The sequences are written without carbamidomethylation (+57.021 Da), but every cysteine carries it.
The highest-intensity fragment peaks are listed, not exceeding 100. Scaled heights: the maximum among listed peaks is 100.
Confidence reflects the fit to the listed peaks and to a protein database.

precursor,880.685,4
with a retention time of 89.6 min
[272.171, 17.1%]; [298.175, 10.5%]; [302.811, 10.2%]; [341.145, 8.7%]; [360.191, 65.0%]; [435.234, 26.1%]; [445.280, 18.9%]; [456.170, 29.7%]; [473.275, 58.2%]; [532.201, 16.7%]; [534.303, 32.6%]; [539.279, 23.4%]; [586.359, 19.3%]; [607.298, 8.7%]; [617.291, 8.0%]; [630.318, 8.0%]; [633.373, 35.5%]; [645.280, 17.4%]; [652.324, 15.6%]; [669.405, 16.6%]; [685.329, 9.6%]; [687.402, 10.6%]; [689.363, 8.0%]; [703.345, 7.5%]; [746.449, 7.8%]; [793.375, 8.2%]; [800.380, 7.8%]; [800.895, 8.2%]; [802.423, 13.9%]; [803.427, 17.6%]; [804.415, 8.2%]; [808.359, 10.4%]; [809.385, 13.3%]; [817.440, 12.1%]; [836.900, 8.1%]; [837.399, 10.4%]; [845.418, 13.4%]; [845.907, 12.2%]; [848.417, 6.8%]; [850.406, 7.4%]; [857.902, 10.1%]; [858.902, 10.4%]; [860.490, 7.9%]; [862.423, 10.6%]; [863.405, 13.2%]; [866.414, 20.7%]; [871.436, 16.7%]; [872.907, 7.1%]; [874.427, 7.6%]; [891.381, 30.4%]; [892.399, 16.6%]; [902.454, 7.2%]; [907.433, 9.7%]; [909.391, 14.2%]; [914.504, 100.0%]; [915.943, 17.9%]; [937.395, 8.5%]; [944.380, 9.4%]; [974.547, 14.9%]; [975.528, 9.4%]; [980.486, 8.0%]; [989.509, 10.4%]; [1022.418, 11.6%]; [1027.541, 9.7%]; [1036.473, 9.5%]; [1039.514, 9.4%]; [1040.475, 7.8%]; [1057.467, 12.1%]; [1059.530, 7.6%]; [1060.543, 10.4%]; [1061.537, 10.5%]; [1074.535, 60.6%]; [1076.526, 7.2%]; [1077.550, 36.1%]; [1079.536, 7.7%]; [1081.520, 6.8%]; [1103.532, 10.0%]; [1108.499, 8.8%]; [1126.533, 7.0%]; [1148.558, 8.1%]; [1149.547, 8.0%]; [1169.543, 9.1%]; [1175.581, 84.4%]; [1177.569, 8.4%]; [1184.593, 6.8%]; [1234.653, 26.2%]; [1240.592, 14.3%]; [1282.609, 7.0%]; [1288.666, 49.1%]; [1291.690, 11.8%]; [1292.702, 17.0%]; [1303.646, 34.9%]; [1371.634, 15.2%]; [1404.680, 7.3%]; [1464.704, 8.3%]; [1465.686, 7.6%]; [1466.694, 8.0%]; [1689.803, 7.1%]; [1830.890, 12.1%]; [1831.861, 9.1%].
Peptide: (+26)-LGCHLKDFGDLSFTNVPQDDPYNNLVVYPR
Posterior probability: 60%
Precursor neutral mass: 3518.711 Da
Peaks accounted for: y2 = 272.171, y3 = 435.234, y4 = 534.303, y5 = 633.373, y6 = 746.449, y7 = 860.490, y8 = 974.547, y10 = 1234.653, y12 = 1464.704, y14 = 1689.803, y14^2+ = 845.418, y29^4+ = 845.907, b5 = 607.298, b10 = 1169.543, b11 = 1282.609, b12^2+ = 685.329, b14^2+ = 809.385, b15^2+ = 866.414, b16 = 1830.890, b16^2+ = 915.943, y14-NH3^2+ = 836.900, b14-H2O^2+ = 800.380, b15-NH3^2+ = 857.902, b16-NH3^2+ = 907.433, internal-PQD = 341.145, internal-VYP = 360.191, internal-PQDD = 456.170, y14-NH3^2+ M+1 = 837.399

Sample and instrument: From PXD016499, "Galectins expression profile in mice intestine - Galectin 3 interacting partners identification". Taxon: Mus musculus. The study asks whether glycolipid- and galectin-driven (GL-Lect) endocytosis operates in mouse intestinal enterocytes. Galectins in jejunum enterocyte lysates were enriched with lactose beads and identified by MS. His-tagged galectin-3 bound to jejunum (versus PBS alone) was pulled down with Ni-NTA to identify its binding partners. The sample: strain: C57BL/6; material: jejunum enterocytes. The digest was prepared with trypsin. The peptide ions were fragmented by HCD.